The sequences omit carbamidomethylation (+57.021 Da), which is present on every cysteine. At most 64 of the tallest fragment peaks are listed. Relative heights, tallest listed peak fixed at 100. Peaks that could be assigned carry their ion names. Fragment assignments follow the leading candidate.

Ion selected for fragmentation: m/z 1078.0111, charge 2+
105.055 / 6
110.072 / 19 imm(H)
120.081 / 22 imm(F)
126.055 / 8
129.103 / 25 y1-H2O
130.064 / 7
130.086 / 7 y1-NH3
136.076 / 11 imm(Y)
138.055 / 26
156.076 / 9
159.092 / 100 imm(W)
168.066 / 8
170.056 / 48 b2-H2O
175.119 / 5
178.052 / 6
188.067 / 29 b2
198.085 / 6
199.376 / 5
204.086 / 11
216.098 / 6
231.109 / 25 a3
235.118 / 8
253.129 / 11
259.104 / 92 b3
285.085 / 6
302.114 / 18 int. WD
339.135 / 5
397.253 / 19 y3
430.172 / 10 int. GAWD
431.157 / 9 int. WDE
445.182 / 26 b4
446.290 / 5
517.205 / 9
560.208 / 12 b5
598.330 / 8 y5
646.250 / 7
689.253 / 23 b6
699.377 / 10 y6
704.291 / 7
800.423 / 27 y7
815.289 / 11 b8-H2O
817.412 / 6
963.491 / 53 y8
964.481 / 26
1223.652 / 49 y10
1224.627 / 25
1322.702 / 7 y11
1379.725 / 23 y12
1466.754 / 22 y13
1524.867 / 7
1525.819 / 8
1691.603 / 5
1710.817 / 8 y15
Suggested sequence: [Carbamyl]-SGAWDESGVFIYTTSNHIK, probability 0.99
Molecular formula: C96H139N25O32; Share of listed intensity explained: 75%; From protein: Coatomer subunit alpha (COPA, P53621); Protein's organism: Homo sapiens; Measured neutral mass: 2154.008 Da

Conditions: Sample origin: Homo sapiens. Sample conditions: material: colon tissue; method: LC-MS/MS, Q Exactive HF. The sample was digested using trypsin. The method of fragmentation was HCD.